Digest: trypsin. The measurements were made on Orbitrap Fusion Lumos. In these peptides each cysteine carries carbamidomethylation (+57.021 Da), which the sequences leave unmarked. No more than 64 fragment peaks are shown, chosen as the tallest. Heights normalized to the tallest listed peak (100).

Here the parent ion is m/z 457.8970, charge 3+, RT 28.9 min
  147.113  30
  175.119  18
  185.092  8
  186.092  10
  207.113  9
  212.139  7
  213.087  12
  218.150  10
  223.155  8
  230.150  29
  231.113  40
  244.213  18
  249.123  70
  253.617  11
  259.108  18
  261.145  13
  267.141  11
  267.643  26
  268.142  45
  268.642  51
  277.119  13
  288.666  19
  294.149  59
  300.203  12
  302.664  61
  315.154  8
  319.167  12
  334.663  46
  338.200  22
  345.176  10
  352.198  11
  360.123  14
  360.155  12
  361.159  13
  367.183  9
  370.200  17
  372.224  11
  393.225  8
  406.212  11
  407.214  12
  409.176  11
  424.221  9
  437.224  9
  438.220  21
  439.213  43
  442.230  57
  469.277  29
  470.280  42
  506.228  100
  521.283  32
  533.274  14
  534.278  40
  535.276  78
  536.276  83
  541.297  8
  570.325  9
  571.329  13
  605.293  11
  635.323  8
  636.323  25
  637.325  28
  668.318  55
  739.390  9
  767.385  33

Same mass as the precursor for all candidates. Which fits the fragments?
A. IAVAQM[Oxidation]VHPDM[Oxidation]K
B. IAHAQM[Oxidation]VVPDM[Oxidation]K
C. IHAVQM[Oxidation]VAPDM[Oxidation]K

Answer: B, IAHAQM[Oxidation]VVPDM[Oxidation]K. Matched b and y fragment ions: 5 for A, 12 for B and 5 for C.

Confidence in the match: almost certain, 99%
Peak assignments:
mz,ion
506.228,y4
294.149,y2
442.230,y4-CH4SO
668.318,b6
334.663,b6^2
767.385,b7
521.283,b5
147.113,y1
230.150,y2-CH4SO
360.123,int PDM[Oxidation]
277.119,y2-NH3
261.145,b5^2
409.176,y3
253.617,y4^2
605.293,y5
345.176,y3-CH4SO
739.390,a7
393.225,b4
541.297,y5-CH4SO